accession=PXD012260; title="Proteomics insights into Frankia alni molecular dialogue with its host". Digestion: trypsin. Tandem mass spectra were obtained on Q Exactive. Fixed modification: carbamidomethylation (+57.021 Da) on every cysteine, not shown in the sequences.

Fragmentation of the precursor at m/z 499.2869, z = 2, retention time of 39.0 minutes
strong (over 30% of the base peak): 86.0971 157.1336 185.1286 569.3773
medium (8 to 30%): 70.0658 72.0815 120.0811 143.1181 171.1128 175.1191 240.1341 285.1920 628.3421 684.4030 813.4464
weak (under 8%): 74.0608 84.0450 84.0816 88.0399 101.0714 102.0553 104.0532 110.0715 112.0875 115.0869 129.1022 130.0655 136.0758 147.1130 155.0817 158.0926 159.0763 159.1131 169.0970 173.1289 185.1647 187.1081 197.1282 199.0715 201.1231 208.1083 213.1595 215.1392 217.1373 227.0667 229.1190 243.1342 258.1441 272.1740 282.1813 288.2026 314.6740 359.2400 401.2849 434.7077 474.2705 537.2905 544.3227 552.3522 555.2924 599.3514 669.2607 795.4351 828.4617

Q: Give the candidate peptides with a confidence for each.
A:
1. AIEDPALLR: confident

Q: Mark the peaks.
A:
y1 +R: 175.1191
y2 +L: 288.2026
y3 +L: 401.2849
y5 +PA: 569.3773
y5++: 285.1920
y6 +D: 684.4030
y7 +E: 813.4464
b2 +AI: 185.1286
y1-NH3: 158.0926
y5-NH3: 552.3522
y7-H2O: 795.4351
a2: 157.1336
internal-PA: 169.0970
internal-IE-CO: 215.1392
internal-IE: 243.1342
internal-PAL: 282.1813
P immonium: 70.0658
E-H2O immonium: 84.0450
L/I immonium: 86.0971
D immonium: 88.0399
E immonium: 102.0553
R-NH3 immonium: 112.0875
Another precursor seems to contribute: AVSLPGDLAR (2+), giving b2 171.1128, b3 258.1441, y3 359.2400, y4 474.2705, y6 628.3421, y8 828.4617